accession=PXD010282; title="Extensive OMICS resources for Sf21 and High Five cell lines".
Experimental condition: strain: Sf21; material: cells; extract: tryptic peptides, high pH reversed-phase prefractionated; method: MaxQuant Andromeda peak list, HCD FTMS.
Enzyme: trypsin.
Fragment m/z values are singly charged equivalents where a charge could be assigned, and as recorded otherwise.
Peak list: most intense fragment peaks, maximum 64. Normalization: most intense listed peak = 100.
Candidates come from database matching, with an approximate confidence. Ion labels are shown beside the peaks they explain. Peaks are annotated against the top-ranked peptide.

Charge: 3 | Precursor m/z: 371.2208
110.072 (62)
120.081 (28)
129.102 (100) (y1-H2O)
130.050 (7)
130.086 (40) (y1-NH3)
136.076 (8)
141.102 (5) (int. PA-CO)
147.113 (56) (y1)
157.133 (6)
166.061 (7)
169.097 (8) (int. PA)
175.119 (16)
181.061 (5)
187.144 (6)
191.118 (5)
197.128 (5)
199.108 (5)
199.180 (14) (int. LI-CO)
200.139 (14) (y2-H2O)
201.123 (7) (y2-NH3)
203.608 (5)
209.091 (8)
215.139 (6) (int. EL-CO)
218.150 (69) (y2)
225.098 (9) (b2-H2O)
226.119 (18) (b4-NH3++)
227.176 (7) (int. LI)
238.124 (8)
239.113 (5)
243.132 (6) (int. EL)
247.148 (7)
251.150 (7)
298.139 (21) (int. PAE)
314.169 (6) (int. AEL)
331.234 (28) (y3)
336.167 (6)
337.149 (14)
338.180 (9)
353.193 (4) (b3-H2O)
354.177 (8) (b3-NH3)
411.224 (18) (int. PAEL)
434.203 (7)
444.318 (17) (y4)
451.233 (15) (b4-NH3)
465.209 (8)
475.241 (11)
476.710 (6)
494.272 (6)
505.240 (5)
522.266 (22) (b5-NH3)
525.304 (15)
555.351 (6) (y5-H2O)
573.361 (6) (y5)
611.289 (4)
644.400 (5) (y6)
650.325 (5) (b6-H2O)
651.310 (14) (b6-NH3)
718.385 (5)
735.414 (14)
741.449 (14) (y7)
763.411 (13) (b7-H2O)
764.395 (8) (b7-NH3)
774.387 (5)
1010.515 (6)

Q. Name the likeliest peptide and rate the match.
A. QNKPAELIAK, 99%